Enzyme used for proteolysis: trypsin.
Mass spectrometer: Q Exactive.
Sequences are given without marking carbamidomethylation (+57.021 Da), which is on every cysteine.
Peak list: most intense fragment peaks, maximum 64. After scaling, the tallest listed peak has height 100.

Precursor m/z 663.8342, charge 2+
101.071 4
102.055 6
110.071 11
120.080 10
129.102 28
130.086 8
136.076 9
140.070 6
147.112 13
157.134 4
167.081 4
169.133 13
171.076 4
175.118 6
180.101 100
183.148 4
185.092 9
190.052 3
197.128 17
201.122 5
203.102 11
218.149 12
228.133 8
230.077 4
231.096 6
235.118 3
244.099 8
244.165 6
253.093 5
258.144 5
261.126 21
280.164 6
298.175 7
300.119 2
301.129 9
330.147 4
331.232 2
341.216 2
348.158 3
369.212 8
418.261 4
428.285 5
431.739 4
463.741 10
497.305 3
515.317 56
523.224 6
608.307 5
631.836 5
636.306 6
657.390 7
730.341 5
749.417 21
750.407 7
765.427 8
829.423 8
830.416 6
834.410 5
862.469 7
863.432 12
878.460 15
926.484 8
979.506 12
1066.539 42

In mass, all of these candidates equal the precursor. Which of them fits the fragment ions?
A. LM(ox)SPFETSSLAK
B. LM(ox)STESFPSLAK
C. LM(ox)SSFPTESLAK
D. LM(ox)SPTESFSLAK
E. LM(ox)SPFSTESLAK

Answer: B
Matching the b and y ions to the spectrum gives 8 for A, 11 for B, 8 for C, 8 for D and 8 for E.

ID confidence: 0.99
Labelled peaks: 515.317 is y5; 1066.539 is y10; 129.102 is y1-H2O; 261.126 is b2; 749.417 is y7; 197.128 is b2-CH4SO; 878.460 is y8; 147.112 is y1; 979.506 is y9; 218.149 is y2; 120.080 is immonium F; 369.212 is internal PSLA; 130.086 is y1-NH3; 298.175 is internal PSL; 102.055 is immonium E; 280.164 is internal PSL-H2O; 631.836 is parent-CH4SO++; 201.122 is y2-NH3; 418.261 is y4; 330.147 is b3-H2O; 348.158 is b3; 497.305 is y5-H2O; 331.232 is y3